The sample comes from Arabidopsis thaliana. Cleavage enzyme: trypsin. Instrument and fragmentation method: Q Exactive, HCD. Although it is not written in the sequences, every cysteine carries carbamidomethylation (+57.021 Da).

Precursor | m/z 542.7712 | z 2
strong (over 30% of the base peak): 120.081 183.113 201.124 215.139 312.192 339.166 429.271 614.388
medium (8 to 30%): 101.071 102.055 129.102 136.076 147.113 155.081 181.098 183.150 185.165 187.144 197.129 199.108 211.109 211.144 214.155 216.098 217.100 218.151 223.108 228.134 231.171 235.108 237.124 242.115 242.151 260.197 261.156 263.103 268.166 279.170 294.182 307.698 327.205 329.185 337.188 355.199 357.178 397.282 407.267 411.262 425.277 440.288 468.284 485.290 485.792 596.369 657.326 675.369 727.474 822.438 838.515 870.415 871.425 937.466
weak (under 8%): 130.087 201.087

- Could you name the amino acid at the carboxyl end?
  Lysine, symbol K.

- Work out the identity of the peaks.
  - immonium F, 120.081
- y2-NH3, 201.124
- immonium Q, 101.071
- y1-H2O, 129.102
- a2, 235.108
- y6, 675.369
- y1, 147.113
- y7, 822.438
- b2, 263.103
- y3-H2O, 329.185
- y8, 937.466
- y2, 218.151
- immonium E, 102.055
- y1-NH3, 130.087

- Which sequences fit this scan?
  FDFSQLEAK
Probability: 0.99

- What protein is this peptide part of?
  Coatomer subunit alpha-2 (At2g21390, Q9SJT9), residues 998 to 1006; number of other genes with the same peptide: 1.